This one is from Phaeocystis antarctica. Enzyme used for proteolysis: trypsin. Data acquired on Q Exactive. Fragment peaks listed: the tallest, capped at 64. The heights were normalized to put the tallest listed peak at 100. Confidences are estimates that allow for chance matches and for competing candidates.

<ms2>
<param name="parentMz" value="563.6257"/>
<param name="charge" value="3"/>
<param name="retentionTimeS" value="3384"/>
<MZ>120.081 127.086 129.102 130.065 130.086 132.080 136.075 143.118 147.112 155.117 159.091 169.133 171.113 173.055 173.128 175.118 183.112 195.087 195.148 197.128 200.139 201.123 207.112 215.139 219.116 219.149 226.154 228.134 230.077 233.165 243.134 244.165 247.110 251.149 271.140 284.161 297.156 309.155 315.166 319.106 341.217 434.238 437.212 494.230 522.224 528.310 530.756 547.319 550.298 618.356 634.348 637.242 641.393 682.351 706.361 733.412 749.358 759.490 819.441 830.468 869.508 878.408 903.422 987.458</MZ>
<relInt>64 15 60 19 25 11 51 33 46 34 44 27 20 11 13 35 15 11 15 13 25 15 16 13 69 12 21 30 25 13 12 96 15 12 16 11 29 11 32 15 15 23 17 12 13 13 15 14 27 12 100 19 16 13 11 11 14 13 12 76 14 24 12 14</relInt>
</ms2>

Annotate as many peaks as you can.
175.118 -> y1 | 434.238 -> y4 | 547.319 -> y5 | 634.348 -> y6 | 733.412 -> y7 | 830.468 -> y8 | 173.055 -> b2 | 230.077 -> b3

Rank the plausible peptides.
  GDGLVVNGM(ox)PVSLSATR	0.99